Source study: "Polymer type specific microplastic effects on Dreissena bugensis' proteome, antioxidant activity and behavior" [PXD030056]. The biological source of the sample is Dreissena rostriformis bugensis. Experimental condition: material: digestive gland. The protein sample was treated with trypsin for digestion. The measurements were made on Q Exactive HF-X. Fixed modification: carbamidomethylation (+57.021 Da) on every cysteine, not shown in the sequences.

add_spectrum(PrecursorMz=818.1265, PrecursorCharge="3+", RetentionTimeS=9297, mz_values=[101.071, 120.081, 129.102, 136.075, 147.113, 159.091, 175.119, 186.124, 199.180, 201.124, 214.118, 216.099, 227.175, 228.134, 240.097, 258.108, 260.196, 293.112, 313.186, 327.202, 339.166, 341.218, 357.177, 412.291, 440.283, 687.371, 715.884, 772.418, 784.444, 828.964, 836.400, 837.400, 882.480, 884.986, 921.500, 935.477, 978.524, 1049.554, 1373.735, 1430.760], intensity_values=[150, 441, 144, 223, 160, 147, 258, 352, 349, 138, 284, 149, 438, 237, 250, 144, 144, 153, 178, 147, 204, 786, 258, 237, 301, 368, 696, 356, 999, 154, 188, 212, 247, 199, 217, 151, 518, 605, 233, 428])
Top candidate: LLNVVEQLIGPNIAGHPVWNLR, 90%
PTMs: none
Calculated mass: 2451.3750 Da
Precursor mass error: -7.1 ppm
Explained intensity: 78%
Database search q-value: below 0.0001
Observed mass: 2451.358 Da
Peak annotations: 175.12: y1; 784.44: y6; 921.50: y7; 978.52: y8; 1049.55: y9; 1373.74: y12; 687.37: y12^2+; 1430.76: y13; 715.88: y13^2+; 772.42: y14^2+; 828.96: y15^2+; 227.18: b2; 341.22: b3; 440.28: b4; 199.18: a2; 412.29: a4; 186.12: internal NV-CO; 214.12: internal NV; 228.13: internal LN; 240.10: internal EQ-H2O; 258.11: internal EQ; 313.19: internal NVV; 327.20: internal LNV; 339.17: internal VEQ-H2O; 357.18: internal VEQ; 101.07: Imm-Q; 159.09: Imm-W